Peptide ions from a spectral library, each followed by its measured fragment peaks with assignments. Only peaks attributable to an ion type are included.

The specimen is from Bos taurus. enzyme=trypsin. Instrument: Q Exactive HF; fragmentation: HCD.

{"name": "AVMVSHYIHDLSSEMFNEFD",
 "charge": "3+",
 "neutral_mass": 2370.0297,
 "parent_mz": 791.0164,
 "peak_list": {"143.118": [269, "a2"], "171.113": [233, "b2"], "173.128": [108, "LS-CO internal"], "201.123": [137, "LS internal"], "216.099": [114, "NE-CO internal"], "226.083": [295, "NE-H2O internal"], "231.113": [134, "VM internal"], "244.093": [459, "NE internal"], "262.119": [319, "FN internal"], "281.113": [1000, "y2"], "302.153": [227, "b3"], "391.163": [290, "FNE internal"], "392.150": [67, "y3-H2O"], "393.156": [118, "MFN internal"], "522.200": [115, "EMFN internal"], "577.274": [156, "b10²⁺"], "597.315": [72, "a6"], "625.316": [83, "b6"], "633.816": [79, "b11²⁺"], "677.333": [126, "b12²⁺"], "776.370": [353, "b14-H2O²⁺"], "785.373": [639, "b14²⁺"], "788.369": [140, "b7"], "850.879": [205, "b15²⁺"], "901.457": [266, "b8"], "981.441": [131, "b17²⁺"], "1038.501": [116, "b9"], "1045.961": [130, "b18²⁺"], "1153.546": [194, "b10"], "1266.613": [119, "b11"], "1569.727": [93, "b14"]}}
ID confidence: confident

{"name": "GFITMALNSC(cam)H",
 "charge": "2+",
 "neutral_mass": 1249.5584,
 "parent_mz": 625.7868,
 "peak_list": {"156.077": [699, "y1"], "177.102": [1000, "a2"], "187.144": [224, "IT-CO internal"], "197.128": [168, "IT-H2O internal"], "200.139": [177, "LN-CO internal"], "205.098": [994, "b2"], "215.139": [442, "IT internal"], "228.135": [128, "LN internal"], "233.096": [119, "TM internal"], "298.095": [134, "y2-H2O"], "316.108": [431, "y2"], "318.180": [323, "b3"], "401.218": [221, "b4-H2O"], "403.140": [405, "y3"], "417.217": [106, "ITMA internal"], "500.153": [175, "y4-NH3"], "517.185": [574, "y4"], "630.261": [572, "y5"], "701.303": [922, "y6"], "815.322": [91, "y7-NH3"], "832.345": [515, "y7"], "933.384": [627, "y8"]}}
ID confidence: confident